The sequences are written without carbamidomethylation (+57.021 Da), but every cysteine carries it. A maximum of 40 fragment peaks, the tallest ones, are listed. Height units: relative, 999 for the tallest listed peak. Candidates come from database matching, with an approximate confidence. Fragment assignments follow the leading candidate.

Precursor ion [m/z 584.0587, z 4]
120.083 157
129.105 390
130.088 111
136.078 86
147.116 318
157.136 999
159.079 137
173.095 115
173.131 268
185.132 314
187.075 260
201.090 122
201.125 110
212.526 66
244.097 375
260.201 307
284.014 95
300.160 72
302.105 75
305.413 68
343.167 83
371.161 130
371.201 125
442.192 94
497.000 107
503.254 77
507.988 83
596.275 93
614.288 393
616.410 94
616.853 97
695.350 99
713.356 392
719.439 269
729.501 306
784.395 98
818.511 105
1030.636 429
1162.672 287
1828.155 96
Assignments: 157.136: a2; 1030.636: y9; 614.288: b6; 713.356: b7; 129.105: y1-H2O; 244.097: internal DQ; 147.116: y1; 185.132: b2; 260.201: y2; 729.501: y6; 187.075: internal GE; 159.079: internal SA; 371.201: b4; 201.090: internal AE; 173.095: internal AE-CO; 130.088: y1-NH3; 695.350: b7-H2O; 784.395: b8; 616.853: y11 2+; 616.410: y5; 596.275: b6-H2O; 343.167: internal DQV; 302.105: internal GED; 300.160: internal LGE
Proposed sequence: ALGEDQVAETSAMSDVLKDILK
How sure: high, 90%
Elemental formula: C99H169N25O37S
Bonds covered: 11 of 21
Protein match: C2 domain-containing protein 2 (C2CD2, Q9Y426)
Protein positions: 196-217
Organism: Homo sapiens
Neutral mass: 2332.206 Da

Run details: The sample is from Homo sapiens. Enzyme: trypsin. Fragmentation mode: HCD.